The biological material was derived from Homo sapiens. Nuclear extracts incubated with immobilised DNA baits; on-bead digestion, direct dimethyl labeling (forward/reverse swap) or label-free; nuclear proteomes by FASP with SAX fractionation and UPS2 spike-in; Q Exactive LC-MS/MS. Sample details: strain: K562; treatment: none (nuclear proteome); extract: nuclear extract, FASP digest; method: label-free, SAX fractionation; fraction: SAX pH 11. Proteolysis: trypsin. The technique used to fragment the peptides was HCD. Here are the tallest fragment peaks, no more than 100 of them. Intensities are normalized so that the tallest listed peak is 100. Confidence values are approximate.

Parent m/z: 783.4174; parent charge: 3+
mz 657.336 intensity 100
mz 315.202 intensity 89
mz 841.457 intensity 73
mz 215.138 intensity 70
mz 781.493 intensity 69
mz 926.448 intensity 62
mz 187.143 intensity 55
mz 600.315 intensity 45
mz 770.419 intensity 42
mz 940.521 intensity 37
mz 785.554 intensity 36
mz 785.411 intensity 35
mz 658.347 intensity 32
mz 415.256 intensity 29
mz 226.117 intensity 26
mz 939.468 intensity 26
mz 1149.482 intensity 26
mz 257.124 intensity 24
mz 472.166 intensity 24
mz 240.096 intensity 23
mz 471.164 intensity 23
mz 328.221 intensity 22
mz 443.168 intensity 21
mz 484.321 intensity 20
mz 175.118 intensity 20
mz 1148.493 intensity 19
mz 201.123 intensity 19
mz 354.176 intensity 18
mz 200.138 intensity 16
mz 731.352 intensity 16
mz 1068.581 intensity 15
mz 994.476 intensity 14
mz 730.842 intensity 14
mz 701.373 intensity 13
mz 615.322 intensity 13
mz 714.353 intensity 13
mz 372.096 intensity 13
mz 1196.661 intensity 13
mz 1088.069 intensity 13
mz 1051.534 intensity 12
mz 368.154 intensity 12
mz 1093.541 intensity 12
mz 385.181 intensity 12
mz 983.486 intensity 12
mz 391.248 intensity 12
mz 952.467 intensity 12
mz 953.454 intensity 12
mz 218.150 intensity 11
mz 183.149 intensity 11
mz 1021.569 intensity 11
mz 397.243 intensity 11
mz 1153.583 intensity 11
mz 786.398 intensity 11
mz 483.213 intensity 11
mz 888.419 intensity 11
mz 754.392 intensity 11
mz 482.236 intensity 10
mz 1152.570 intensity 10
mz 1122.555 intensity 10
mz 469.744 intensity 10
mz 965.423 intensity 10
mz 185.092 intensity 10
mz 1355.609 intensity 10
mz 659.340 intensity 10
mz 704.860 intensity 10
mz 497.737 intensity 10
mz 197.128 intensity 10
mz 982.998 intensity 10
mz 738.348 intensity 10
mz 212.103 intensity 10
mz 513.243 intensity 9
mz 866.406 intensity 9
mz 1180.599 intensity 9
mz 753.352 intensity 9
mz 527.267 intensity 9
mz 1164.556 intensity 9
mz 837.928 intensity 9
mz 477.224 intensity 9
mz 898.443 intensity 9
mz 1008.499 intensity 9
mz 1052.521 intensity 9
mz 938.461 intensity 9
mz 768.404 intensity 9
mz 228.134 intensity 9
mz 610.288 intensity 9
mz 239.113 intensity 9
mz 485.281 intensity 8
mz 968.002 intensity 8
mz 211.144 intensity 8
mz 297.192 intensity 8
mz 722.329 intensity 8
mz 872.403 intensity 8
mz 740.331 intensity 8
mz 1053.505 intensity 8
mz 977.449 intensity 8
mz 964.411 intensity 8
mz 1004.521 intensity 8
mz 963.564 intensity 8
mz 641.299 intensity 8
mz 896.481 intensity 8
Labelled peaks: 218.150: y2 +AK | 315.202: y3 +P | 600.315: y6 +PGM | 657.336: y7 +G | 770.419: y8 +L | 841.457: y9 +A | 940.521: y10 +V | 1068.581: y11 +Q | 215.138: b2 +TL | 328.221: b3 +L | 415.256: b4 +S | 896.481: b8 | 200.138: y2-18 | 201.123: y2-17 | 297.192: y3-18 | 197.128: b2-18 | 397.243: b4-18 | 187.143: a2 | 212.103: internal-GPG | 354.176: internal-PQQ | 385.181: internal-QQQ | 482.236: internal-PQQQ | 513.243: internal-QQQQ | 738.348: internal-PQQQQQ
ID: TLLSPQQQQQQQVALGPGMPAK
ID confidence: very high, 99%
Modifications: none | Calculated monoisotopic mass: 2347.2318 Da | Mass error: -0.6 ppm | Explained intensity: 40% | Bonds covered: 12 of 21 | Measured neutral mass: 2347.230 Da